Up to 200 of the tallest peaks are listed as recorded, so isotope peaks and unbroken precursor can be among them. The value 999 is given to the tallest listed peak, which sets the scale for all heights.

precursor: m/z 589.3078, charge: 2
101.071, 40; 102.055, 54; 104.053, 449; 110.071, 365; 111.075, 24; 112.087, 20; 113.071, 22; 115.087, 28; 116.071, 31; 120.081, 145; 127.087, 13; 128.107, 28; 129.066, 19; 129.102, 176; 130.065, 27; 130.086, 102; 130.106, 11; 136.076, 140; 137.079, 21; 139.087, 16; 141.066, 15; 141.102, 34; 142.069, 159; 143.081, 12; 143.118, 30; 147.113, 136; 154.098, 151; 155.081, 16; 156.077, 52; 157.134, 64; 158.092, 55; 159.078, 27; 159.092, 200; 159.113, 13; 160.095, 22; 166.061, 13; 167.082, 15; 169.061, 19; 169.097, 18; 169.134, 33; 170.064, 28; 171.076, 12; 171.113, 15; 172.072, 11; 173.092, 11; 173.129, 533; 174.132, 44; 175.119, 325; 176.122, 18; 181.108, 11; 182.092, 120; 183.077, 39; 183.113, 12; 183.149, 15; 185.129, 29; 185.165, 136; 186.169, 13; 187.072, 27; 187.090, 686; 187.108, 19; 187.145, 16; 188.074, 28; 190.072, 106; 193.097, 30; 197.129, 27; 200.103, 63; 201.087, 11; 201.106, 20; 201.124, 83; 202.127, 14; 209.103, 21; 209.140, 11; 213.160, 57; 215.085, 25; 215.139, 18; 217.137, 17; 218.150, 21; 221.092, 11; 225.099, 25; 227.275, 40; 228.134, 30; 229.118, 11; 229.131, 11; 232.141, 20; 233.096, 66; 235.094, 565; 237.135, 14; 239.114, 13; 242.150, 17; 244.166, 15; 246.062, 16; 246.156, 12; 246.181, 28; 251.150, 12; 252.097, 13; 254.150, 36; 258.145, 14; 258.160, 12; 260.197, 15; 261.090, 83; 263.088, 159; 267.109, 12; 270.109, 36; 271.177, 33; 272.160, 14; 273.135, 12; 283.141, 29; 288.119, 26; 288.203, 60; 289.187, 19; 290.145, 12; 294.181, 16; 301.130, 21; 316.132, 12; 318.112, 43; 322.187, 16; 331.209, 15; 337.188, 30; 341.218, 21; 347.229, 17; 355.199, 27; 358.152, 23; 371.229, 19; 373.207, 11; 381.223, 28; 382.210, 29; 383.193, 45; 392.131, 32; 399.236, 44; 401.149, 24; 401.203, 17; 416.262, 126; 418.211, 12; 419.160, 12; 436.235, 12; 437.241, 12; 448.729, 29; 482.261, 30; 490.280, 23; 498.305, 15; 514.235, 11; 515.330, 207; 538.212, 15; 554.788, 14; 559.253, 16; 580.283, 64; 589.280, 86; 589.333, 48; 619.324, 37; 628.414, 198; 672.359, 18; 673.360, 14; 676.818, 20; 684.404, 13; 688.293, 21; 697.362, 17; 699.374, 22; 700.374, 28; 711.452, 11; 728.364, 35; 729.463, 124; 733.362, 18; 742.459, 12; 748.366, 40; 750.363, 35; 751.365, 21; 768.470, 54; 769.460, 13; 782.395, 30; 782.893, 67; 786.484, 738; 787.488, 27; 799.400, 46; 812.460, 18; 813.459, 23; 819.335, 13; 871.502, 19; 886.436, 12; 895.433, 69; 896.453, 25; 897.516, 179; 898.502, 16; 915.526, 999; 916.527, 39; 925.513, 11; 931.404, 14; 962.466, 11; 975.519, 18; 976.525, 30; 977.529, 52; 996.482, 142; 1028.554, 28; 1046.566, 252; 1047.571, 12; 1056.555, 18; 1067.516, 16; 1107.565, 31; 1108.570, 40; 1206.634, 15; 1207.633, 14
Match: MMEGTLVQIR (99%)
Elemental formula: C49H88N14O15S2 | Mass error: +1.3 ppm | Share of listed intensity explained: 47% | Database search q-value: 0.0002 | Precursor neutral mass: 1176.601 Da | Termini: one end was not made by the enzyme | Order taken from the database: none
Labelled peaks: 101.071 immonium Q; 102.055 immonium E; 104.053 immonium M; 112.087 immonium R-17; 141.066 internal-GT-18; 158.092 y1-17; 159.078 internal-GT; 169.061 internal-EG-18; 175.119 y1; 176.122 y1 13C; 185.165 internal-LV-28; 186.169 internal-LV-28 13C; 187.072 internal-EG; 187.145 internal-TL-28; 197.129 internal-TL-18; 213.160 internal-LV; 215.139 internal-TL; 228.134 internal-VQ; 233.096 internal-ME-28; 235.094 a2; 242.150 internal-QI; 254.150 internal-GTL-18; 261.090 internal-ME; 263.088 b2; 270.109 internal-EGT-18; 271.177 y2-17; 272.160 internal-GTL; 288.119 internal-EGT; 288.203 y2; 318.112 internal-MEG; 341.218 internal-LVQ; 371.229 internal-GTLV; 392.131 b3; 399.236 y3-17; 401.203 internal-EGTL; 416.262 y3; 419.160 internal-MEGT; 498.305 y4-17; 515.330 y4; 628.414 y5; 711.452 y6-18; 729.463 y6; 768.470 y7-18; 769.460 y7-17; 786.484 y7; 787.488 y7 13C; 897.516 y8-18; 898.502 y8-17; 915.526 y8; 916.527 y8 13C; 1028.554 y9-18; 1046.566 y9; 1047.571 y9 13C

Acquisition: Enzyme: trypsin. Note that fragmentation was by HCD.